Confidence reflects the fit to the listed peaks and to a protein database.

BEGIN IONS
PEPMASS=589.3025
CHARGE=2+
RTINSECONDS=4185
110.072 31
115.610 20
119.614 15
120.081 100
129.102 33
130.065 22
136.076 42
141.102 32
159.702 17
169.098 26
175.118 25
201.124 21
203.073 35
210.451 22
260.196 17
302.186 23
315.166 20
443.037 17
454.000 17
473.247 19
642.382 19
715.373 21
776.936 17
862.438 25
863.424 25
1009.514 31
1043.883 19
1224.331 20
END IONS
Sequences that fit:
1) APFFELPNSR [99%]
PTMs: none
Molecular formula: C55H80N14O15
Calculated mass: 1176.5928 Da
Mass error: -2.0 ppm
Explained intensity: 38%
Protein: thioredoxin-dependent peroxiredoxin (PTTT1_LOCUS13600, A0A8J9SIE3)
Stretches of unproven order: A1-P2, E5-L6, P7-S9
Fragment annotation: 120.081: imm. F, 141.102: a2, 1009.514: y8, 169.098: b2, 862.438: y7, 175.118: y1, 715.373: y6, 473.247: y4

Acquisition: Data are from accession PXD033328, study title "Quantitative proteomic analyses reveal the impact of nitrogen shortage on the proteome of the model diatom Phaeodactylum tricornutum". Sample source (organism): Phaeodactylum tricornutum. The study provides a reference proteome of the model diatom Phaeodactylum tricornutum under nitrogen shortage. Cells were grown for 7 days in triplicate flasks in nitrogen-rich (10N10P) or nitrate-free (00N10P) artificial seawater medium, and proteomes were compared by label-free quantitative proteomics. Digestion protease: trypsin. MS2 spectra: HCD, acquired on Q Exactive HF.